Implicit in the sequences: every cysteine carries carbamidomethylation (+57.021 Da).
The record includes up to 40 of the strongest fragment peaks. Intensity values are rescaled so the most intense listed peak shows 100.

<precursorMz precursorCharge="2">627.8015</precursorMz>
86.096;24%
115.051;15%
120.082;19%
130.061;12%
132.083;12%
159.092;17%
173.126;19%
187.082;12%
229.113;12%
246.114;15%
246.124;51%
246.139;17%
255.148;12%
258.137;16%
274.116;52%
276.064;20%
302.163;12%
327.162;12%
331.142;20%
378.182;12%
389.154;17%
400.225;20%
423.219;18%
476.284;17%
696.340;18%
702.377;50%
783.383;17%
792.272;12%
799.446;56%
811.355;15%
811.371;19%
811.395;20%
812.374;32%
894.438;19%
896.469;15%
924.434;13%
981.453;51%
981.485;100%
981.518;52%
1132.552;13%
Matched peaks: [(423.219, "y3"), (696.340, "y5"), (811.371, "y6"), (924.434, "y7"), (981.485, "y8"), (274.116, "b2"), (331.142, "b3"), (246.124, "a2"), (86.096, "imm(L/I)"), (120.082, "imm(F)"), (159.092, "imm(W)")]
Candidate: SWGIDCLFEK
ID confidence: high, 99%
Modified residues: only the fixed ones | Monoisotopic mass: 1253.5751 Da | Precursor mass error: +10.7 ppm | Bond coverage: 5 of 9 | Protein: Thiopurine S-methyltransferase (TPMT, P51580) | Position in protein: 229-238 | Taxon: Homo sapiens | Residues the ladder does not order: S1-W2, C6-L7, F8-K10

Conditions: Sample origin: Homo sapiens. Protease: trypsin. The mass spectrometer was TripleTOF 5600.